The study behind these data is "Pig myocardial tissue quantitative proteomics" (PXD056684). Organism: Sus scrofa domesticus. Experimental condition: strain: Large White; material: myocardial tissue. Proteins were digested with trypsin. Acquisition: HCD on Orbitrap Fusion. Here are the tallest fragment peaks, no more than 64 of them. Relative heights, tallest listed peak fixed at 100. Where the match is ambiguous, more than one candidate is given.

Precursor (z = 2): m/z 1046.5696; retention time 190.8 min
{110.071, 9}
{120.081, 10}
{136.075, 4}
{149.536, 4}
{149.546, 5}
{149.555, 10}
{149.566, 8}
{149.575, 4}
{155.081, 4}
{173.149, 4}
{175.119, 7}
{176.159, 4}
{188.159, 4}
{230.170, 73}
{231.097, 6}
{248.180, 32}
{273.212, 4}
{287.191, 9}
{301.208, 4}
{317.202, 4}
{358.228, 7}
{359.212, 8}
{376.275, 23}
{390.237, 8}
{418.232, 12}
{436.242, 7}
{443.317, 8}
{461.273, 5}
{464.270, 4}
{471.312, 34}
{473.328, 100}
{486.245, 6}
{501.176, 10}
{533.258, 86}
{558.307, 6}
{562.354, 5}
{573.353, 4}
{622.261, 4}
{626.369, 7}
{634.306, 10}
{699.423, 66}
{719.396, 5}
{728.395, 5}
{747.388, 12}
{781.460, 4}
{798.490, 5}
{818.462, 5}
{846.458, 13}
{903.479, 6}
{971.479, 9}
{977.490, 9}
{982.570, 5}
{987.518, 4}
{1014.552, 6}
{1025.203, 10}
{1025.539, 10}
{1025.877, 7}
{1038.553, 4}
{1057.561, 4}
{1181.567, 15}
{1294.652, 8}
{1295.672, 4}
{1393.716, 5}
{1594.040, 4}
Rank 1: (tmt)-GMN(deam)TLVGYDLVPEPK(tmt) (99%)
Chemical formula: C89[13C]8H156N18[15N]2O28S; Monoisotopic mass: 2091.1328 Da; Explained intensity: 60%; Bond coverage: 12 of 14; Precursor neutral mass: 2091.125 Da; Stretches of unproven order: Y8-D9, P12-E13
Ion assignments:
{110.071, 9} <?>
{120.081, 10} <?>
{136.075, 4} <imm. Y>
{149.536, 4} <?>
{149.546, 5} <?>
{149.555, 10} <?>
{149.566, 8} <?>
{149.575, 4} <?>
{155.081, 4} <?>
{173.149, 4} <?>
{175.119, 7} <?>
{176.159, 4} <?>
{188.159, 4} <?>
{230.170, 73} <whole tag>
{231.097, 6} <?>
{248.180, 32} <?>
{273.212, 4} <?>
{287.191, 9} <b1>
{301.208, 4} <?>
{317.202, 4} <?>
{358.228, 7} <?>
{359.212, 8} <?>
{376.275, 23} <y1>
{390.237, 8} <a2>
{418.232, 12} <b2>
{436.242, 7} <?>
{443.317, 8} <?>
{461.273, 5} <?>
{464.270, 4} <?>
{471.312, 34} <?>
{473.328, 100} <y2>
{486.245, 6} <?>
{501.176, 10} <?>
{533.258, 86} <b3>
{558.307, 6} <?>
{562.354, 5} <?>
{573.353, 4} <?>
{622.261, 4} <?>
{626.369, 7} <?>
{634.306, 10} <b4>
{699.423, 66} <y4>
{719.396, 5} <a5>
{728.395, 5} <?>
{747.388, 12} <b5>
{781.460, 4} <y5-NH3>
{798.490, 5} <y5>
{818.462, 5} <a6>
{846.458, 13} <b6>
{903.479, 6} <b7>
{971.479, 9} <?>
{977.490, 9} <?>
{982.570, 5} <?>
{987.518, 4} <?>
{1014.552, 6} <?>
{1025.203, 10} <?>
{1025.539, 10} <?>
{1025.877, 7} <?>
{1038.553, 4} <?>
{1057.561, 4} <?>
{1181.567, 15} <b9>
{1294.652, 8} <b10>
{1295.672, 4} <?>
{1393.716, 5} <b11>
{1594.040, 4} <?>